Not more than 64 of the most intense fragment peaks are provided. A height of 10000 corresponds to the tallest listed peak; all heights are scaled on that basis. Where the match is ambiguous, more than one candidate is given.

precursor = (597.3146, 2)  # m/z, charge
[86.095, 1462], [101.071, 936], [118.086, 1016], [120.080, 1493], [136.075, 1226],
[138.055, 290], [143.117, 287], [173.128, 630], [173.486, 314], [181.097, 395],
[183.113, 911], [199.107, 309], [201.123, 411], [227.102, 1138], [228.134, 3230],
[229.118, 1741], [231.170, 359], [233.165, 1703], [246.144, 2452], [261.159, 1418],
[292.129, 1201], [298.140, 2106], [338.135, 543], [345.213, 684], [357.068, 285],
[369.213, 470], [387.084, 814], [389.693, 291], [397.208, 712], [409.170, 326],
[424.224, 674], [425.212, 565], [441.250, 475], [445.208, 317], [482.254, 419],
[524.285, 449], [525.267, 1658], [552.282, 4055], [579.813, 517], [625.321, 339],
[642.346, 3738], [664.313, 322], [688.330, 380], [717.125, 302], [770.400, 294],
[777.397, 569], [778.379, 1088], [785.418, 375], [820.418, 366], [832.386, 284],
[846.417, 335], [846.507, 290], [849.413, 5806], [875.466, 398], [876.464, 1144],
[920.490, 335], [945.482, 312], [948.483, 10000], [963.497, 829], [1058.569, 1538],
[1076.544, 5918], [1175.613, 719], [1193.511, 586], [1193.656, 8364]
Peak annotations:
86.095 → imm. L/I
101.071 → imm. Q
118.086 → y1+
120.080 → imm. F
136.075 → imm. Y
199.107 → internal PE-CO
227.102 → internal PE
228.134 → y2-H2O+
229.118 → y2-NH3+
233.165 → a2+
246.144 → y2+
261.159 → b2+
292.129 → internal YQ
298.140 → internal PEA
345.213 → y3+
397.208 → internal PEAV
424.224 → b3+
524.285 → a4+
525.267 → internal PEAVQ
552.282 → b4+
625.321 → y6-NH3+
642.346 → y6+
770.400 → y7+
778.379 → b6+
832.386 → b7-NH3+
849.413 → b7+
920.490 → a8+
948.483 → b8+
1076.544 → b9+
Assignment: FLYQPEAVQV - 0.99
Molecular formula: C57H84N12O16
Intensity explained: 69%
Cleavages seen: 7 of 9
From protein: Transmembrane and coiled-coil domain-containing protein 6 (TMCO6, Q96DC7)
Taxon: Homo sapiens

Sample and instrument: Organism(s): Homo sapiens. Conditions of this sample: run type: fraction series; strain: SK-N-MC expressing HLA-A*02:01; material: cells; health: Ewing sarcoma; treatment: untreated; extract: HLA class I peptides (bb7.2 immunoprecipitation); fraction: 2. The peptides were not produced by a protease digestion step. Tandem mass spectra were obtained on Orbitrap Fusion.